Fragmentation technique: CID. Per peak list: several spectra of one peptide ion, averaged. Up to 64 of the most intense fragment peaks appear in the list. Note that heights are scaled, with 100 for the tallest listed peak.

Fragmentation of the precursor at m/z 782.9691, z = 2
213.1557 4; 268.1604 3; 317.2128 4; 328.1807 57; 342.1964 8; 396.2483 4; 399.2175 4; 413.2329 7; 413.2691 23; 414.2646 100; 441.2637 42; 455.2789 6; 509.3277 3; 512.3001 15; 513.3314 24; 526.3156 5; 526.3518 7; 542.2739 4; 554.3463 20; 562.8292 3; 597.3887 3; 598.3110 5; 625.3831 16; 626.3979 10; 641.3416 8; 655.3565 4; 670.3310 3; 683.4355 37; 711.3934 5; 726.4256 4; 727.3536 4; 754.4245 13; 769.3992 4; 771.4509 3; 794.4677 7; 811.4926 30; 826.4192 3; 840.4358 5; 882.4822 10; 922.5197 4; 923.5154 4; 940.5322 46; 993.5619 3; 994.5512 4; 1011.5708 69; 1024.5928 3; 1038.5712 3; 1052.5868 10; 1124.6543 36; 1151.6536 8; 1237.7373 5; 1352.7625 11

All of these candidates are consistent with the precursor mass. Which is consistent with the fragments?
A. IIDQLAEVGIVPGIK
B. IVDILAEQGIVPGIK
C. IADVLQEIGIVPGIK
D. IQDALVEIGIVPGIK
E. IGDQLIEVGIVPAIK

Option: B; peptide: IVDILAEQGIVPGIK. Counting the matched b and y ions gives 9 for A, 21 for B, 11 for C, 9 for D and 3 for E.

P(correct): 0.99
Fragment annotation: 213.1557: b2, 268.1604: internal PGI, 317.2128: y3, 328.1807: b3, 342.1964: internal DIL, 396.2483: y4-H2O, 413.2329: internal DILA, 413.2691: a4, 414.2646: y4, 441.2637: b4, 513.3314: y5, 526.3518: a5, 554.3463: b5, 562.8292: y11^2+, 597.3887: a6, 625.3831: b6, 683.4355: y7, 726.4256: y14^2+, 754.4245: b7, 794.4677: y8-NH3, 811.4926: y8, 882.4822: b8, 922.5197: y9-H2O, 923.5154: y9-NH3, 940.5322: y9, 993.5619: y10-H2O, 994.5512: y10-NH3, 1011.5708: y10, 1024.5928: a10, 1052.5868: b10, 1124.6543: y11, 1151.6536: b11, 1237.7373: y12, 1352.7625: y13